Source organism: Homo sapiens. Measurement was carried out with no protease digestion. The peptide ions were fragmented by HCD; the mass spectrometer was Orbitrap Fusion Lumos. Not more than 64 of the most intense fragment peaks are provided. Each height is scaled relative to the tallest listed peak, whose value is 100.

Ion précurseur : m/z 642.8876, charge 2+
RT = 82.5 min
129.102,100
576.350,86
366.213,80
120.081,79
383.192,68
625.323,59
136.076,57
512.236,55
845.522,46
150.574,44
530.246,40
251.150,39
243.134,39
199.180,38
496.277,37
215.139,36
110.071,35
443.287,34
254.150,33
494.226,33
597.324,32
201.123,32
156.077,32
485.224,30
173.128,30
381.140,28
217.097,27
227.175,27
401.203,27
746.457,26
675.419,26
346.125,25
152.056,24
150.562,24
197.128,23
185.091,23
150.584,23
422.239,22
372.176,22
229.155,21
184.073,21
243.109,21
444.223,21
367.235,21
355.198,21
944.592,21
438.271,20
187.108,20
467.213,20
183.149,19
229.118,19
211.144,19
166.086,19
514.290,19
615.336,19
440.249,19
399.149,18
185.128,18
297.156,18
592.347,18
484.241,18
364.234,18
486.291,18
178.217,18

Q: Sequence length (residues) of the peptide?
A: 13 residues.

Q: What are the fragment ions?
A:
y1 +H	156.077
y3 +PL	366.213
y5 +PL	576.350
y6 +V	675.419
y7 +A	746.457
y8 +V	845.522
y9 +V	944.592
b3 +VGP	254.150
b5 +SV	440.249
y2-H2O	251.150
b5-H2O	422.239
b7-H2O	592.347
a2	129.102
internal VAVP	367.235
immonium H	110.071

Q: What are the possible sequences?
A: VGPSVVAVPLPLH
Posterior probability: 99%
Alternatives: none

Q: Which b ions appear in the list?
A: b3 and b5.